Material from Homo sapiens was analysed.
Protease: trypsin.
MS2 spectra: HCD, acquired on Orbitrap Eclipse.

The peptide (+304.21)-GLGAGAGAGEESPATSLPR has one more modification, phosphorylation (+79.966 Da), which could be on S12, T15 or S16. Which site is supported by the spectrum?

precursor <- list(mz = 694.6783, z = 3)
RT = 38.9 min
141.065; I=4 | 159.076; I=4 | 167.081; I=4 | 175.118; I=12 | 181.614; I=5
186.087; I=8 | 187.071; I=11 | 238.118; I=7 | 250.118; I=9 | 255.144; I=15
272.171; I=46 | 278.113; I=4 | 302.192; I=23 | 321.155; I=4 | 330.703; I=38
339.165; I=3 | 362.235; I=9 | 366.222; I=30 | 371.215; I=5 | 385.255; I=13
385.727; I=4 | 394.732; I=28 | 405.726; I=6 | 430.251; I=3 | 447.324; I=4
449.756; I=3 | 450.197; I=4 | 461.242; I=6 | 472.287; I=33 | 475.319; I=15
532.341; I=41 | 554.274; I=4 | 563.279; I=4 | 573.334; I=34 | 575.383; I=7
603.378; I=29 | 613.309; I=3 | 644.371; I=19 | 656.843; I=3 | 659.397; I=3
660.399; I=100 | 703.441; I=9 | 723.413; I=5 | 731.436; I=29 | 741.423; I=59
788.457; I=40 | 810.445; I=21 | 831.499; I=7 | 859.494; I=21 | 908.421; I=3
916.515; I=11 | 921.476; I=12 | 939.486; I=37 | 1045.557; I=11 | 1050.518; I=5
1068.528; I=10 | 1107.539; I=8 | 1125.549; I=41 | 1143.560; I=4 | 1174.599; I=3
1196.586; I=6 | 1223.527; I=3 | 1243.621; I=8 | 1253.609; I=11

Modification site S12, peptide (+304.21)-GLGAGAGAGEES(+79.97)PATSLPR. Ion(s) y5 at 573.334, y6 at 644.371 and y7 at 741.423: match for S12, no match for T15. Judged by y4 at 472.287, y5 at 573.334 and y7 at 741.423, the fit is to S12 and not to S16.

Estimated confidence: almost certain, 99%
Peak labels:
159.076: internal GE-CO
175.118: y1
186.087: internal GAG
187.071: internal GE
255.144: y2-NH3
272.171: y2
362.235: b1
371.215: y7++
385.255: y3
405.726: y8-H3PO4++
447.324: a2
472.287: y4
475.319: b2
532.341: b3
563.279: y11-H3PO4++
573.334: y5
575.383: a4
603.378: b4
644.371: y6
660.399: b5
703.441: a6
723.413: y7-H2O
731.436: b6
741.423: y7
788.457: b7
810.445: y8-H3PO4
831.499: a8
859.494: b8
908.421: y8
916.515: b9
939.486: y9-H3PO4
1045.557: b10
1068.528: y10-H3PO4
1125.549: y11-H3PO4
1174.599: b11
1196.586: y12-H3PO4
1223.527: y11
1243.621: b12-H3PO4
1253.609: y13-H3PO4